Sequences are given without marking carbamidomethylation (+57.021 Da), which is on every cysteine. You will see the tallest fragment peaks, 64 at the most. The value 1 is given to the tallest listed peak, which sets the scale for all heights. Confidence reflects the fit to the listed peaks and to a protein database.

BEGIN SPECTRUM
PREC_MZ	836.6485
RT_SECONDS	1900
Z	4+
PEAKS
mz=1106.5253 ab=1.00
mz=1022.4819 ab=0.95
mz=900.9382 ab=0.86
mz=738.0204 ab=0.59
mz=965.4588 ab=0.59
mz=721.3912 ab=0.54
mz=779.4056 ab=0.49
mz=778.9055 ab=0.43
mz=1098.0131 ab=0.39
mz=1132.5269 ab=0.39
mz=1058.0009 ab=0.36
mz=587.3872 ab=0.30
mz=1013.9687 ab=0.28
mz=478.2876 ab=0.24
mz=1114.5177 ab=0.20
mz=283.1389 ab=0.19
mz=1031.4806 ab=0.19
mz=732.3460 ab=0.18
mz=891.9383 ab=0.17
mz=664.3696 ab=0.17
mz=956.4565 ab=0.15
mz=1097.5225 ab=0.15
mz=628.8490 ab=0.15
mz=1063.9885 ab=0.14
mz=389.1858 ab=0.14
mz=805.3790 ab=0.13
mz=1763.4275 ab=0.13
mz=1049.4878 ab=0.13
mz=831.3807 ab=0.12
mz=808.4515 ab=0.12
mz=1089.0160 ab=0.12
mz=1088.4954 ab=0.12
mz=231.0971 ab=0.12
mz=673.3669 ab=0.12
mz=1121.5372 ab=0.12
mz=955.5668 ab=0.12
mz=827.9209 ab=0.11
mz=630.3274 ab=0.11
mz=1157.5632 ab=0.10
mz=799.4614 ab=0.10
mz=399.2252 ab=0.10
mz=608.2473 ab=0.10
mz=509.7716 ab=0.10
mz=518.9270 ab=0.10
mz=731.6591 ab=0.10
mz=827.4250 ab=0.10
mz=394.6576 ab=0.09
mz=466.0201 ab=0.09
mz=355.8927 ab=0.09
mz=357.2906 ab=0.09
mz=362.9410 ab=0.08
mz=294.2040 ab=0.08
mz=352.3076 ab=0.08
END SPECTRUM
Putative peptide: MKELGANGTETPANEEDDNASVDRPDTVVIR
P(correct): 99%
Lower-ranked matches: nothing close
Modifications: none
Formula: C136H223N41O55S
Calculated mass: 3342.5634 Da
Precursor error: +0.4 ppm
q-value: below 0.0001
Protein: dynamin GTPase (CTHT_0059440, G0SER5)
Neutral mass: 3342.565 Da
Marked peaks: [(231.0971, "int. TE"), (283.1389, "int. PAN"), (389.1858, "b3"), (478.2876, "y8²⁺"), (587.3872, "y5"), (628.8490, "y11²⁺"), (630.3274, "b6"), (664.3696, "y12²⁺"), (721.3912, "y13²⁺"), (738.0204, "y20³⁺"), (778.9055, "y14²⁺"), (779.4056, "y14²⁺ iso1"), (799.4614, "y7"), (891.9383, "y16-H2O²⁺"), (900.9382, "y16²⁺"), (955.5668, "y8"), (956.4565, "y17-H2O²⁺"), (965.4588, "y17²⁺"), (1013.9687, "y18-NH3²⁺"), (1022.4819, "y18²⁺"), (1031.4806, "b10"), (1049.4878, "y19-NH3²⁺"), (1058.0009, "y19²⁺"), (1097.5225, "y20-H2O²⁺"), (1098.0131, "y20-NH3²⁺"), (1106.5253, "y20²⁺"), (1114.5177, "b11-H2O"), (1132.5269, "b11")]

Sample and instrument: Derived from Thermochaetoides thermophila. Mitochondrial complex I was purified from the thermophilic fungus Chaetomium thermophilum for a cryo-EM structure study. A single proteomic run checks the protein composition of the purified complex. Protease: trypsin. Precursors were fragmented using HCD; instrument: Orbitrap Fusion Lumos.